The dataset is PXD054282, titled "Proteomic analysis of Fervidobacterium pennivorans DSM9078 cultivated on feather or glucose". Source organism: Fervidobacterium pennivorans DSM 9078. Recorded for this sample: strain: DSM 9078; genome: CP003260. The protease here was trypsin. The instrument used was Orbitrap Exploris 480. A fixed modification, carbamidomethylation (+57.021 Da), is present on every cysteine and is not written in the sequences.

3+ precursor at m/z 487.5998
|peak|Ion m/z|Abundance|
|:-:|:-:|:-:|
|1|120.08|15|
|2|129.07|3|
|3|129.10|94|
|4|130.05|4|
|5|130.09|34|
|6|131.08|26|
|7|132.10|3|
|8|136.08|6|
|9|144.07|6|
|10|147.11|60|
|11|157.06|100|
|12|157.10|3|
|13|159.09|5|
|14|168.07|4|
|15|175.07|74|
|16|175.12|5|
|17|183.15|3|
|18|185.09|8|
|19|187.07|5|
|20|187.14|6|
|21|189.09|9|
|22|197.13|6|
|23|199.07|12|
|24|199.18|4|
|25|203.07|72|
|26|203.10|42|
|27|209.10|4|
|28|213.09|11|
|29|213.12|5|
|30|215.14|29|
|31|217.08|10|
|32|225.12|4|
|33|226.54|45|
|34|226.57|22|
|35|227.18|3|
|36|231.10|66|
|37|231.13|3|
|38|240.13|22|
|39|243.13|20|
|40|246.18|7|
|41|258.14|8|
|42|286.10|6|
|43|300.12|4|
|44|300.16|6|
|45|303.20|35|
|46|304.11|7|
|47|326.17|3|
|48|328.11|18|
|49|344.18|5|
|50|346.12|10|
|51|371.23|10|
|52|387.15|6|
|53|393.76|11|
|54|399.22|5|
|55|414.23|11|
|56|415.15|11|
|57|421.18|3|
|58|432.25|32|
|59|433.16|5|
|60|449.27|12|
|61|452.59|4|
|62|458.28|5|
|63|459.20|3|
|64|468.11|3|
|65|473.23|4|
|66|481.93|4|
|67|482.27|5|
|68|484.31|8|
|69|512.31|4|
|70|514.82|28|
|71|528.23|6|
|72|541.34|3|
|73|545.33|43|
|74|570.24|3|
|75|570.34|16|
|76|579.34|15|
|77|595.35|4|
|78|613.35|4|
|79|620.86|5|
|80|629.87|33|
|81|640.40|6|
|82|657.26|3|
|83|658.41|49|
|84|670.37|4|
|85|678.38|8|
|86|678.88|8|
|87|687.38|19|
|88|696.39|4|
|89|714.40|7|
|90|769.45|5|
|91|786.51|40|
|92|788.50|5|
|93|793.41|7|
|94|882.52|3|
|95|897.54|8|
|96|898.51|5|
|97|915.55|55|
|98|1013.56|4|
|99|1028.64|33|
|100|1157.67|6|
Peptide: SDTEIEKLLEGVK (near certain, 99%)
Formula: C63H109N15O24
Explained intensity: 75%
Backbone bonds with an ion: 12 of 12
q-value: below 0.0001
Residues whose order the peaks leave open: none
Matched peaks: y(1)-H2O = 129.10; y(1)-NH3 = 130.09; y(1) = 147.11; internal-GV = 157.10; a(2) = 175.07; internal-EG = 187.07; internal-DT-CO = 189.09; internal-DT-H2O = 199.07; b(2) = 203.07; internal-TE-CO = 203.10; internal-TE-H2O = 213.09; internal-EI-CO = 215.14; internal-DT = 217.08; internal-EI-H2O = 225.12; internal-TE = 231.10; internal-EK-H2O = 240.13; internal-EI = 243.13; y(2) = 246.18; internal-EK = 258.14; b(3)-H2O = 286.10; internal-LEG = 300.16; y(3) = 303.20; b(3) = 304.11; internal-DTE-H2O = 328.11; internal-TEI = 344.18; internal-DTE = 346.12; internal-IEK = 371.23; y(7)^2 = 393.76; internal-LEGV = 399.22; y(4)-H2O = 414.23; b(4)-H2O = 415.15; y(4) = 432.25; b(4) = 433.16; y(8)-H2O^2 = 449.27; y(8)^2 = 458.28; internal-DTEI = 459.20; internal-IEKL = 484.31; y(9)^2 = 514.82; b(5)-H2O = 528.23; y(5) = 545.33; y(10)-H2O^2 = 570.34; y(10)^2 = 579.34; y(11)-H2O^2 = 620.86; y(11)^2 = 629.87; y(6)-H2O = 640.40; y(6) = 658.41; y(12)-H2O^2 = 678.38; y(12)-H2O^2 isotope = 678.88; y(12)^2 = 687.38; y(7) = 786.51; y(8)-H2O = 897.54; y(8) = 915.55; y(9) = 1028.64; y(10) = 1157.67